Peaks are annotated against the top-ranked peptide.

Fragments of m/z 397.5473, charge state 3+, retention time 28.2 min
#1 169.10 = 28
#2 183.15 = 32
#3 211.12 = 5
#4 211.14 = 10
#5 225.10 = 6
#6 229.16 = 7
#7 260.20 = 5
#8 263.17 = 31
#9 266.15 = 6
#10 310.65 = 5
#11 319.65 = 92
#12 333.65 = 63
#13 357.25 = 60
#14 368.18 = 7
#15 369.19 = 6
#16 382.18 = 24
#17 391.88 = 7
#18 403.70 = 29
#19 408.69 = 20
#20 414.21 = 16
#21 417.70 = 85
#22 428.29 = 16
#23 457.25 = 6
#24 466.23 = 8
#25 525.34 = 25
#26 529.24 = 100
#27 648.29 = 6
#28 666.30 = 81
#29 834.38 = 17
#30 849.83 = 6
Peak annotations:
y(2) +LK	260.20
y(3) +P	357.25
y(4) +A	428.29
y(5) +P	525.34
y(5)²⁺	263.17
b(4)	414.21
b(5) +D	529.24
b(6) +H	666.30
b(6)²⁺	333.65
b(7)²⁺ +P	382.18
b(8) +A	834.38
b(8)²⁺	417.70
b(9)²⁺ +P	466.23
b(2)-NH3	211.12
b(6)-H2O	648.29
b(8)-H2O²⁺	408.69
prec-NH3³⁺	391.88
int PA	169.10
int PL-CO	183.15
int PL	211.14
int PAP	266.15
Potential peptides:
  ARGEDHPAPLK [0.99]
Modifications: none
Formula: C51H83N17O16
Precursor mass error: -0.3 ppm
Intensity explained: 80%
Bond coverage: 6 of 10
Organism: Ruegeria pomeroyi
Order taken from the database: A1-E4, L10-K11

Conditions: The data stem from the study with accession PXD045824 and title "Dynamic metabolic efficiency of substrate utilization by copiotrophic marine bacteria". Species in the dataset: Alteromonas macleodii and Ruegeria pomeroyi DSS-3. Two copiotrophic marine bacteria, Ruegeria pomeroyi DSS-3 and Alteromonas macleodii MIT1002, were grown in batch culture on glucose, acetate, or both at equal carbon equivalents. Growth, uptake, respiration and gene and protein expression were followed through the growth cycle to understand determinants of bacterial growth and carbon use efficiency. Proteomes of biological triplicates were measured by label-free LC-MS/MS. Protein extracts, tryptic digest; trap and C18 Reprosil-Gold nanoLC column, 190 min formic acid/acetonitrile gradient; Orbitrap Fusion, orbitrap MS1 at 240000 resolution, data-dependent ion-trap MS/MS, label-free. Sample details: strain: DSS-3; material: cells; medium: acetate. Digestion was done with trypsin. Data acquired on Orbitrap Fusion.